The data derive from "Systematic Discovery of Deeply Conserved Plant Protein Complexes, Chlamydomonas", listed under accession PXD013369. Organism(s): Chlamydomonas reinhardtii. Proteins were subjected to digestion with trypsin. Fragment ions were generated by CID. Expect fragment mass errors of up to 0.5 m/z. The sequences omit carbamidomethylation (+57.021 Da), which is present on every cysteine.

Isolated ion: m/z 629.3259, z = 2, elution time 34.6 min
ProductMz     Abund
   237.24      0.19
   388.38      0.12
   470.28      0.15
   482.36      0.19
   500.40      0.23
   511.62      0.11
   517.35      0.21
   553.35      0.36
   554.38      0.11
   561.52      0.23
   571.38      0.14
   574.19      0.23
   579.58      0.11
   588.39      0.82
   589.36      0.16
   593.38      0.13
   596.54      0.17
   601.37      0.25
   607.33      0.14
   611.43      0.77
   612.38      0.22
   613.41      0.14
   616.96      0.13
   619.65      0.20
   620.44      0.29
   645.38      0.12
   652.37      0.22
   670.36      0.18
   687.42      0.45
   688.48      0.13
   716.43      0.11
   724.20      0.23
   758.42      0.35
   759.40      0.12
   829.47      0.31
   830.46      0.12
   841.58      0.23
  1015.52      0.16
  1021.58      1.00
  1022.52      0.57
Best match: ELGEAAVAEAAAR
Assignment confidence: 99%
Mods: none
Chemical formula: C52H88N16O20
Error: +0.9 ppm
Share of listed intensity explained: 44%
Cleavages seen: 7 of 12
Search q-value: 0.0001
From protein: Uncharacterized protein (CHLRE_07g336750v5, A0A2K3DKA0)
Residues: 2535-2547
Species: Chlamydomonas reinhardtii
Precursor neutral mass: 1256.637 Da
Order taken from the database: E1-L2, G3-E4, A10-R13
Identified fragments:
y4 388.38
b5 500.40
y5 517.35
b6-H2O 553.35
b6-H2O 13C 554.38
b6 571.38
y6 588.39
y6 13C 589.36
precursor-H2O 2+ 620.44
b7-H2O 652.37
b7 670.36
y7 687.42
y7 13C 688.48
y8 758.42
y8 13C 759.40
y9 829.47
y9 13C 830.46
y11 1015.52